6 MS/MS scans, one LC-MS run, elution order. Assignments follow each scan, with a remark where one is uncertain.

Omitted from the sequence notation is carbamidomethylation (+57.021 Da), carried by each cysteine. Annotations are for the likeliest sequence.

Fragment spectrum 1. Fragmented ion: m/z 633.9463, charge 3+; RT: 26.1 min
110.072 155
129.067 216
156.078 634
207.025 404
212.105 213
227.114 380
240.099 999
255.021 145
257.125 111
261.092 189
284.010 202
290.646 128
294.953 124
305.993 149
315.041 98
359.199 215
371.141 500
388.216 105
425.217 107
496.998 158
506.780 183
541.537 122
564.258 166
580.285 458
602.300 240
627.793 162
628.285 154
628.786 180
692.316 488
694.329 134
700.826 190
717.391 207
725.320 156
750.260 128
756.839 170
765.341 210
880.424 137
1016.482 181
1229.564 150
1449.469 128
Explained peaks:
* 156.078 = y1
* 227.114 = y2
* 580.285 = y5
* 290.646 = y5++
* 694.329 = y6
* 1016.482 = y9
* 700.826 = y12++
* 765.341 = y13++
* 240.099 = b2
* 371.141 = b3
* 564.258 = y10-NH3++
* 628.285 = y11-NH3++
* 692.316 = y12-NH3++
* 756.839 = y13-NH3++
* 212.105 = a2
* 257.125 = QQ internal
* 261.092 = ME internal
* 425.217 = PQQA internal
* 110.072 = immonium H
* 628.786 = y11-NH3++ iso1
Proposed peptide: [Gln->pyro-Glu]-QQMEQQQHGQNPQQAH
Estimated confidence: almost certain, 99%
Competing matches: n/a

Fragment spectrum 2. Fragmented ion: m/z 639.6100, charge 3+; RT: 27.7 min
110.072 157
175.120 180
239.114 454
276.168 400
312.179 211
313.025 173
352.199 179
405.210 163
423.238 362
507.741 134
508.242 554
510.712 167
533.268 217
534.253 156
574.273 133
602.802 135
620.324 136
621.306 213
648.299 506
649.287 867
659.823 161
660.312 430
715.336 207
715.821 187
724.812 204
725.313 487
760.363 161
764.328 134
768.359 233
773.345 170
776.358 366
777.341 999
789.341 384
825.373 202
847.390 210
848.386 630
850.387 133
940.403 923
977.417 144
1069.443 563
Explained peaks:
* 175.120 = y1
* 276.168 = y2
* 405.210 = y3
* 533.268 = y4
* 648.299 = y5
* 777.341 = y6
* 848.386 = y7
* 977.417 = y8
* 239.114 = b2
* 352.199 = b3
* 423.238 = b4
* 768.359 = b7
* 825.373 = b8
* 940.403 = b9
* 1069.443 = b10
* 621.306 = b6-H2O
* 110.072 = immonium H
Proposed peptide: THLASEEGDEAQ[Deamidated]DQETR
Estimated confidence: about even, 55%
Competing matches: THLASEEGDEAQDQ[Deamidated]ETR (about even, 40%)
The site of the modification is ambiguous.

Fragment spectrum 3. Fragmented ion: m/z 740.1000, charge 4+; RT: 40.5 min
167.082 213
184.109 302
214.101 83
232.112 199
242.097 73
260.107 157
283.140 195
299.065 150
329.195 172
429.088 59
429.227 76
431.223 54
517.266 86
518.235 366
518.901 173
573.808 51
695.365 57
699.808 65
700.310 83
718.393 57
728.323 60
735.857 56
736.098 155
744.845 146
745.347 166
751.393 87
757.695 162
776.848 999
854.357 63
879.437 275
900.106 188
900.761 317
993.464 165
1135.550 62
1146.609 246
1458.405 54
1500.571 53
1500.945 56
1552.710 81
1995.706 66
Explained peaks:
* 329.195 = y3
* 879.437 = y8
* 699.808 = y13++
* 728.323 = y14++
* 1552.710 = y15
* 776.848 = y15++
* 518.235 = y15+++
* 1135.550 = y22++
* 900.106 = y26+++
* 260.107 = b2
* 744.845 = y15-CH4SO++
* 242.097 = b2-H2O
* 993.464 = b9-NH3
* 232.112 = a2
* 735.857 = precursor-NH3++++
* 283.140 = QPG internal
* 429.227 = PPPH internal
* 700.310 = y13++ iso1
* 745.347 = y15-CH4SO++ iso1
Proposed peptide: QMPPPHPPQPGQIPGPGSMM[Oxidation]PGQHMPGR
Estimated confidence: about even, 50%
Competing matches: QMPPPHPPQPGQIPGPGSM[Oxidation]MPGQHMPGR (about even, 40%)
The site of the modification is ambiguous.

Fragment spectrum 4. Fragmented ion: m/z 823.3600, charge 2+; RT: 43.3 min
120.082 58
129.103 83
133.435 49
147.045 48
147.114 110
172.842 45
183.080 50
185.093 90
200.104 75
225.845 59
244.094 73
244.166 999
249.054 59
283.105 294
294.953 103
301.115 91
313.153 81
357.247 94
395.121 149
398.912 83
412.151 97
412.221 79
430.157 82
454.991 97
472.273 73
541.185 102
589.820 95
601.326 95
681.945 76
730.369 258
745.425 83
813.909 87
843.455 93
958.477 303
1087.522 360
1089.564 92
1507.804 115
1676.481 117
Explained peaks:
* 147.114 = y1
* 244.166 = y2
* 357.247 = y3
* 472.273 = y4
* 601.326 = y5
* 730.369 = y6
* 843.455 = y7
* 958.477 = y8
* 1087.522 = y9
* 301.115 = b3
* 430.157 = b4
* 129.103 = y1-H2O
* 283.105 = b3-H2O
* 412.151 = b4-H2O
* 541.185 = b5-H2O
* 244.094 = NE internal
Proposed peptide: EGNEEEDLEEDIPK
Estimated confidence: almost certain, 99%
Competing matches: n/a

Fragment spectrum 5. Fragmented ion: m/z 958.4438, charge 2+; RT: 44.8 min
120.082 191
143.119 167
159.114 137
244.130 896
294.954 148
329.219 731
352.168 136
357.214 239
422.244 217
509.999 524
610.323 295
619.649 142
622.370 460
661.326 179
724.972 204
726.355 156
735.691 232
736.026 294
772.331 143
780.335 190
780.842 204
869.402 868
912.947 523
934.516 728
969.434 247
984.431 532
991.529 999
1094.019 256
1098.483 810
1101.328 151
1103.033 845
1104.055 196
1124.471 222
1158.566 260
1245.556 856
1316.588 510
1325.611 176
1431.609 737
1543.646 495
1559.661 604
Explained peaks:
* 422.244 = y3
* 610.323 = y5
* 869.402 = y8
* 984.431 = y9
* 1098.483 = y10
* 1245.556 = y11
* 1316.588 = y12
* 1431.609 = y13
* 1559.661 = y14
* 780.335 = y14++
* 244.130 = b3
* 357.214 = b4
* 159.114 = a2
* 329.219 = a4
* 120.082 = immonium F
* 780.842 = y14++ iso1
Proposed peptide: SVGIQDAFNDGSDSTFQK
Estimated confidence: almost certain, 99%
Competing matches: n/a

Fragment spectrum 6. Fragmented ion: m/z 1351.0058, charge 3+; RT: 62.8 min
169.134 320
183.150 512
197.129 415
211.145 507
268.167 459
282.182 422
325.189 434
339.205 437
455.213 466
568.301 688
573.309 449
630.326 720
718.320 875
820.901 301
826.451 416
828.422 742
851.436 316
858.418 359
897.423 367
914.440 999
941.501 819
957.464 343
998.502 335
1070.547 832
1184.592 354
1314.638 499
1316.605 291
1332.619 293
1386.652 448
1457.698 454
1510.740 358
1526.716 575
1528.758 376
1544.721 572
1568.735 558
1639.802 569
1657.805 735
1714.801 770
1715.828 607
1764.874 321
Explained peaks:
* 851.436 = y8
* 1764.874 = y17
* 211.145 = b2
* 568.301 = b5
* 828.422 = b7
* 941.501 = b8
* 1070.547 = b9
* 1184.592 = b10
* 1386.652 = b12
* 1457.698 = b13
* 1544.721 = b14
* 1657.805 = b15
* 1526.716 = b14-H2O
* 1639.802 = b15-H2O
* 183.150 = a2
* 169.134 = PV-CO internal
* 197.129 = PV internal
* 268.167 = LGP internal
* 282.182 = PLA internal
* 325.189 = QPV internal
* 339.205 = GPLA internal
* 455.213 = PIED internal
* 573.309 = PLAYQ internal
Proposed peptide: LPIEDPYLENSDASLGPLAYQPVPFSQSGNPVMSTVAF
Estimated confidence: highly likely, 85%
Competing matches: none of these (less likely, 15%)

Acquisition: Organism: Homo sapiens. Ions fragmented via HCD.